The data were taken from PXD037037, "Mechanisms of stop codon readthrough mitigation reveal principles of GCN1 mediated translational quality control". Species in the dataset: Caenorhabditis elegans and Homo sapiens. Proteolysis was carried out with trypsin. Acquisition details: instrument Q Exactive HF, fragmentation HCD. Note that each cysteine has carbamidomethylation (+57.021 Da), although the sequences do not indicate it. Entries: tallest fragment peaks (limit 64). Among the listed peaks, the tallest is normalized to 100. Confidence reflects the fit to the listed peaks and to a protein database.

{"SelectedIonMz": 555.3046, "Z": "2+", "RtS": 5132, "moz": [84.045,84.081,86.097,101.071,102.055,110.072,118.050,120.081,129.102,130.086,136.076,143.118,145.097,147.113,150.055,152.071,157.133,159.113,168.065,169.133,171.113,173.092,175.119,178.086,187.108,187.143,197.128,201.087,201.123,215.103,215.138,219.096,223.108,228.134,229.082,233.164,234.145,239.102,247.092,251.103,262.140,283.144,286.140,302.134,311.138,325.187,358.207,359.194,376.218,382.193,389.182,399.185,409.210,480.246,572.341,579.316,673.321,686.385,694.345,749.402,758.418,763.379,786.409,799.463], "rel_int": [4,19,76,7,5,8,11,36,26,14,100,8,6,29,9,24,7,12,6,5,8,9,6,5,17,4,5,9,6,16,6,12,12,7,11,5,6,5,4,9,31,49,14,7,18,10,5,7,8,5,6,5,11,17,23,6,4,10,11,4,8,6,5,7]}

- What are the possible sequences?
  YFINPVQTK
Match confidence: 0.99

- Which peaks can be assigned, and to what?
  - 84.045: imm. Q-NH3
- 84.081: imm. K-NH3
- 86.097: imm. L/I
- 101.071: imm. Q
- 120.081: imm. F
- 129.102: y1-H2O+
- 130.086: y1-NH3+
- 136.076: imm. Y
- 147.113: y1+
- 169.133: internal-PV-CO
- 197.128: internal-PV
- 228.134: internal-IN
- 283.144: a2+
- 311.138: b2+
- 325.187: internal-INP
- 358.207: y3-H2O+
- 359.194: y3-NH3+
- 376.218: y3+
- 572.341: y5+
- 686.385: y6+
- 799.463: y7+

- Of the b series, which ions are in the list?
  b2.